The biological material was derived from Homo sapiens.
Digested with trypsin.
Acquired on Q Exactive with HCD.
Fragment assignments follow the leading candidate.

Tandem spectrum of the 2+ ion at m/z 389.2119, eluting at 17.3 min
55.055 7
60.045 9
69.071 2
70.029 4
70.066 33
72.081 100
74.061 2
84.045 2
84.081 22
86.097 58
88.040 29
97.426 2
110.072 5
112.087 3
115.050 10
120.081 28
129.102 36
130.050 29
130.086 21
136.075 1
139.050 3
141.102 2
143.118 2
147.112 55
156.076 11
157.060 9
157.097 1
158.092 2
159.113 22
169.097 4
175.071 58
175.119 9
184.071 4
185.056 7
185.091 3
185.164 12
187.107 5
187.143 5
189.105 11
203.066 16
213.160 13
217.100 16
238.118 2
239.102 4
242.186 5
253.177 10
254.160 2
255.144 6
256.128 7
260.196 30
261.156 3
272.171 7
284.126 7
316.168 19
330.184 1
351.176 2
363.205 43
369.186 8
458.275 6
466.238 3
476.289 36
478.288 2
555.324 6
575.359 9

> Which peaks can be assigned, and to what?
72.08 Imm-V, 175.07 a2, 86.10 Imm-L/I, 147.11 y1, 363.21 y3, 476.29 y4, 129.10 y1-18, 260.20 y2, 88.04 a1, 84.08 Imm-K-17, 159.11 int SV-28, 130.09 y1-17, 316.17 int VIC, 203.07 b2, 217.10 int IC, 213.16 int VI, 185.16 int VI-28, 189.11 int IC-28, 575.36 y5, 60.05 Imm-S, 185.06 b2-18, 284.13 b3-18, 458.28 y4-18, 242.19 y2-18, 187.11 int SV, 169.10 int SV-18, 330.18 int ICL

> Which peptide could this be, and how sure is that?
1) DSVICLK (confidence 0.99)

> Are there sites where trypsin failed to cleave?
Count: 0.

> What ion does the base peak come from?
m/z 72.081 = Imm-V; the immonium ion of valine.

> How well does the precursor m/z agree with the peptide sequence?
Against the calculated m/z of 389.2124, the error is -1.3 ppm.